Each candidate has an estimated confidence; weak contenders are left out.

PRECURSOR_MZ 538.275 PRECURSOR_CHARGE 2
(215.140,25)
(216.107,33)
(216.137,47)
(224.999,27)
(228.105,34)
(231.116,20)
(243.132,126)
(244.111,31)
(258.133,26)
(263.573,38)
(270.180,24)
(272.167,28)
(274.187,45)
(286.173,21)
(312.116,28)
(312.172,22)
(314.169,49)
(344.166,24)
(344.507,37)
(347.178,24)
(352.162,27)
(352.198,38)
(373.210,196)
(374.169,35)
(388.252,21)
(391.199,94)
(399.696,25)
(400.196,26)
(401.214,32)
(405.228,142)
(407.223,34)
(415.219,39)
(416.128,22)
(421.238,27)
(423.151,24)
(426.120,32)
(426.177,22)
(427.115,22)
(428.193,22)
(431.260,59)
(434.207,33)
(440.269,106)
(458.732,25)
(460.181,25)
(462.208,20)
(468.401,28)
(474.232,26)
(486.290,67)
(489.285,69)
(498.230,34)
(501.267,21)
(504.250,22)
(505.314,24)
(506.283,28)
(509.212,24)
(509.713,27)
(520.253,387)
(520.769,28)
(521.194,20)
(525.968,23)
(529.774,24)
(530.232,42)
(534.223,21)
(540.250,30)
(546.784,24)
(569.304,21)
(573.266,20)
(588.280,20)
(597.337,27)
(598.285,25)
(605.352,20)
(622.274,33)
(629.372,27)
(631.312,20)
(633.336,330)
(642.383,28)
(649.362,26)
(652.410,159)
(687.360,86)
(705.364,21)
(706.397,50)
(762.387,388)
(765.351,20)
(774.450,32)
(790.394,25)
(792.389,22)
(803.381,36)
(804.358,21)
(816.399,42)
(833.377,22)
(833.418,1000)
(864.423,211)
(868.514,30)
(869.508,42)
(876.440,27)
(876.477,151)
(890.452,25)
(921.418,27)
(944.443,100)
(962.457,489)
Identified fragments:
a2	215.140
internal MV	231.116
b2	243.132
y2	274.187
a3	286.173
b3	314.169
y3	405.228
y4	520.253
y5	633.336
y6	762.387
y7	833.418
y8-H2O	944.443
y8	962.457
Peptide: IEAEIDMVR, very high
Mods: none
Elemental formula: C45H78N12O16S
Calculated monoisotopic mass: 1074.5379 Da
Protein: Uncharacterized protein (CCNA_00425, A0A0H3C3P6)
Protein positions: 135-143
Organism: Caulobacter vibrioides
Peptide ends: one end was not made by the enzyme
Order not fixed by the main ion series: V8-R9

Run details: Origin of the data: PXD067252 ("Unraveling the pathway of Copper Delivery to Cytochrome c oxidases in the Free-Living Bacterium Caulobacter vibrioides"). Sample from Caulobacter vibrioides NA1000. Recorded for this sample: strain: NA1000; material: whole cells. The protease used was trypsin. The mass spectrometer used for acquisition was timsTOF Pro.